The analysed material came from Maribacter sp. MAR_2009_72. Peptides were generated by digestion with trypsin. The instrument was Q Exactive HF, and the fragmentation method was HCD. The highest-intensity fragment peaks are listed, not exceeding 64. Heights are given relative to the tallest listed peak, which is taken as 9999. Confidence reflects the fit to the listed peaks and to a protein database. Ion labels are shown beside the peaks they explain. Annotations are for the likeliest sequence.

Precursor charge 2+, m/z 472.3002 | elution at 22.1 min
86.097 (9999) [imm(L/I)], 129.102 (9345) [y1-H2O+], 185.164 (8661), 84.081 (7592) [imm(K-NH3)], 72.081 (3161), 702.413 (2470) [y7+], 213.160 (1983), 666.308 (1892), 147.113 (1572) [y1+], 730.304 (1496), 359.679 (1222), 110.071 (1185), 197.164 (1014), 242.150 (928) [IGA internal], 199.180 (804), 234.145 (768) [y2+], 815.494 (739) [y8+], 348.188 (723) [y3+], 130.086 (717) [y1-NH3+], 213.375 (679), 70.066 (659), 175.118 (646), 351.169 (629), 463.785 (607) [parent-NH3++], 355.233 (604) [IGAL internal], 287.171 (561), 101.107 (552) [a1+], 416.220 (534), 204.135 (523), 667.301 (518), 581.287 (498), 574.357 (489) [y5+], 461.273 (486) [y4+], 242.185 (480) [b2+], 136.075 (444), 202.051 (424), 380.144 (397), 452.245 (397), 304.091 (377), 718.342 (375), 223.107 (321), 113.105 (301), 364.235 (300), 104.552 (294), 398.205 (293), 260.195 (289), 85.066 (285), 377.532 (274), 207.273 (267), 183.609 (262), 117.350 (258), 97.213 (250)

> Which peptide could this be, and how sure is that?
KIGALLNSK - 99%

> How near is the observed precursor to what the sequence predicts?
Computed m/z 472.3004, giving -0.4 ppm error.

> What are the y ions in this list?
y1, y2, y3, y4, y5, y7 and y8.